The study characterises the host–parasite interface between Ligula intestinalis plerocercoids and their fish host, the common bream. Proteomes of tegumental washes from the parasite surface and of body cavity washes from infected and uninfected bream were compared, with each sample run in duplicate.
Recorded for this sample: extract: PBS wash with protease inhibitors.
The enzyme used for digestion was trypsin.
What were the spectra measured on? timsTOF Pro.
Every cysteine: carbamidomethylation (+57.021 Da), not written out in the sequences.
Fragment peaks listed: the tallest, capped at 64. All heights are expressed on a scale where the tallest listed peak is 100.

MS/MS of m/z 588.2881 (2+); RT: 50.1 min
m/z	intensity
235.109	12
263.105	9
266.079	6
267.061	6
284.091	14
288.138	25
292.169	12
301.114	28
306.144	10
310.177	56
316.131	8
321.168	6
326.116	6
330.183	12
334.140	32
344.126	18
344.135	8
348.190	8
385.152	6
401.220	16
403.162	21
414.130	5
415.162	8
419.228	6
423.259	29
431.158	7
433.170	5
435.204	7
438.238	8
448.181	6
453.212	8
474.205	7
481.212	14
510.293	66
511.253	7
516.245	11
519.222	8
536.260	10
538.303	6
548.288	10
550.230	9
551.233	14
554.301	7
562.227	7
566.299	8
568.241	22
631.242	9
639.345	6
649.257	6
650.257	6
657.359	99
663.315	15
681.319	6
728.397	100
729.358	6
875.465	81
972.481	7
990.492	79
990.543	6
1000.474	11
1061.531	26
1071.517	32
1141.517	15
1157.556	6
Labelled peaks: y2 +YK 310.177, y3 +L 423.259, y4 +S 510.293, y5 +F 657.359, y6 +A 728.397, y7 +F 875.465, y7++ 438.238, y8 +D 990.492, y9 +A 1061.531, b3 +NAD 301.114, b4 +F 448.181, b5 +A 519.222, y5-H2O 639.345, y8-H2O 972.481, b3-NH3 284.091, b4-NH3 431.158, b6-NH3 649.257, internal-FS 235.109, internal-AFS 306.144, internal-FSL-H2O 330.183, internal-ADF 334.140, internal-FSL 348.190, internal-AFSL 419.228, internal-FAFS 453.212, internal-FSLY 511.253
Ranking: {"NADFAFSLYK": 0.99}
Mods: none
Calculated mass: 1174.5659 Da
Error: -3.6 ppm
Observed mass: 1174.562 Da
Order taken from the database: Y9-K10